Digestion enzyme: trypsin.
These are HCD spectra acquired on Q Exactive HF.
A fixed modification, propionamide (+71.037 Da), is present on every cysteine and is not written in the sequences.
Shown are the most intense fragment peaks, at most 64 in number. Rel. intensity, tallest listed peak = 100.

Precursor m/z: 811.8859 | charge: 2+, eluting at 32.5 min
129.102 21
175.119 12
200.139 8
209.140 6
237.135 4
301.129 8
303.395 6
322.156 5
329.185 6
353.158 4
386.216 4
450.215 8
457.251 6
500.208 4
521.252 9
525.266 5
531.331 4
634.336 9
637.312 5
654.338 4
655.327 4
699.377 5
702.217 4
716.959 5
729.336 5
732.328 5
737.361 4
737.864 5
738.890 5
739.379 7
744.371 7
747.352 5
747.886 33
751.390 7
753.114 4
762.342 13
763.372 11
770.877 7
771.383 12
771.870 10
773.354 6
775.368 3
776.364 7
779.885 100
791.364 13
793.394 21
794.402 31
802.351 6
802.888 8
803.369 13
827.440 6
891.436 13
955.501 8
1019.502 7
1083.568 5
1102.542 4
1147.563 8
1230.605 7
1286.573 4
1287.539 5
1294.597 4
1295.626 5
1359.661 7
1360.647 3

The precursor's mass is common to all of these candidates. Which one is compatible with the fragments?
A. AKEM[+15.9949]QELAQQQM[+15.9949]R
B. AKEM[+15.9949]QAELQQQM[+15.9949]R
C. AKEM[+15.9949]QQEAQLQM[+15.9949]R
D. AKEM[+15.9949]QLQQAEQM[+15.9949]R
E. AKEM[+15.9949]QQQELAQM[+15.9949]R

AKEM[+15.9949]QQQELAQM[+15.9949]R (E).

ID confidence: 0.99
Assignments:
- y1, 175.12
- b2, 200.14
- y2, 322.16
- b3, 329.19
- y3-CH4SO, 386.22
- y3, 450.22
- y4-CH4SO, 457.25
- y4, 521.25
- y5, 634.34
- y6-CH4SO, 699.38
- b6, 732.33
- y12-CH4SO++, 744.37
- y6, 763.37
- y12++, 776.36
- precursor-CH4SO++, 779.89
- precursor-H2O++, 802.89
- precursor-NH3++, 803.37
- y7-CH4SO, 827.44
- y7, 891.44
- y8-CH4SO, 955.50
- y8, 1019.50
- y9, 1147.56
- y10, 1294.60